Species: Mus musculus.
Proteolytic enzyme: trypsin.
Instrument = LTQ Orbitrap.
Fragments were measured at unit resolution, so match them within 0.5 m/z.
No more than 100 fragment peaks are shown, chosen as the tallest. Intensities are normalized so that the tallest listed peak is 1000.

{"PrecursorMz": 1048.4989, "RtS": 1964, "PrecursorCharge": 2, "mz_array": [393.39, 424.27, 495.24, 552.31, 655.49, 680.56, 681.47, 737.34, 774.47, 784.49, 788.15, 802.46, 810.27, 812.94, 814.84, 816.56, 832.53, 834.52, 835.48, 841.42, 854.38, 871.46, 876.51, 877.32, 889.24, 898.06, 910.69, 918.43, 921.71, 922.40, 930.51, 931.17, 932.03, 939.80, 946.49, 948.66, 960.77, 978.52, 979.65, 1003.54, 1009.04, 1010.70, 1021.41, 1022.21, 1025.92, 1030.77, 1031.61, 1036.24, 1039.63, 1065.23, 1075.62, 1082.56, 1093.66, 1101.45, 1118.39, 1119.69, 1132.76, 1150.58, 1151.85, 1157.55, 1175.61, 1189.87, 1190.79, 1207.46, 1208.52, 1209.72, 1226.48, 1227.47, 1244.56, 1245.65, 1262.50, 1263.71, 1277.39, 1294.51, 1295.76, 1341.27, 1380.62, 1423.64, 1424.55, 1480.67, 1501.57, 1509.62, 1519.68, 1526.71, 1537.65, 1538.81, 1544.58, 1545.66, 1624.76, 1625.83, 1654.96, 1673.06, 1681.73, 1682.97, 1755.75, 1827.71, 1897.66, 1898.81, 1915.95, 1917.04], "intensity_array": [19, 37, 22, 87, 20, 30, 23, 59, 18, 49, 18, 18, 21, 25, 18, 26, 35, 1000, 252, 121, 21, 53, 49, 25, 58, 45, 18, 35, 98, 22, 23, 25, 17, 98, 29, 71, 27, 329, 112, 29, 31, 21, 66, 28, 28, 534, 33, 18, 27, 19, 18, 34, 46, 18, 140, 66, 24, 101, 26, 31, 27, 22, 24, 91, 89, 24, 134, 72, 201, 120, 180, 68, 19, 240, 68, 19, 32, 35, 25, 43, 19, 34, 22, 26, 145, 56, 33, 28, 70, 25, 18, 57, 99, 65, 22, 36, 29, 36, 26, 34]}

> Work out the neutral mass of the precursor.
Neutral mass: 2094.983 Da; formula: (m/z − 1.00728) × 2.

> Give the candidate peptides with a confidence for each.
* LSTLGSGGESGGDGSPGGAGATAAR[Label:13C(6)], 99%

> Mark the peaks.
424.27 [y4]; 495.24 [y5]; 552.31 [y6]; 737.34 [y9]; 784.49 [b9-H2O]; 802.46 [b9]; 812.94 [y20++]; 834.52 [y10]; 835.48 [y10 isotope]; 841.42 [y21++]; 871.46 [b10-H2O]; 898.06 [y22++]; 918.43 [a11]; 946.49 [b11]; 978.52 [y12]; 979.65 [y12 isotope]; 1003.54 [b12]; 1039.63 [precursor-H2O++]; 1093.66 [y13]; 1118.39 [b13]; 1150.58 [y14]; 1157.55 [b14-H2O]; 1175.61 [b14]; 1207.46 [y15]; 1244.56 [b15-H2O]; 1245.65 [b15-H2O isotope]; 1262.50 [b15]; 1294.51 [y16]; 1423.64 [y17]; 1424.55 [y17 isotope]; 1480.67 [y18]; 1519.68 [y19-H2O]; 1526.71 [b19-H2O]; 1537.65 [y19]; 1538.81 [y19 isotope]; 1544.58 [b19]; 1545.66 [b19 isotope]; 1624.76 [y20]; 1625.83 [y20 isotope]; 1681.73 [y21]; 1755.75 [b22-H2O]; 1915.95 [b24]; 1917.04 [b24 isotope]

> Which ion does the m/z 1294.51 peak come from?
The peak at m/z 1294.51 is assigned to y16, which represents the last 16 residues (SGGDGSPGGAGATAAR), charge 1+.

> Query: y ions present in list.
y4, y5, y6, y9, y10, y12, y13, y14, y15, y16, y17, y18, y19, y20, y21 and y22.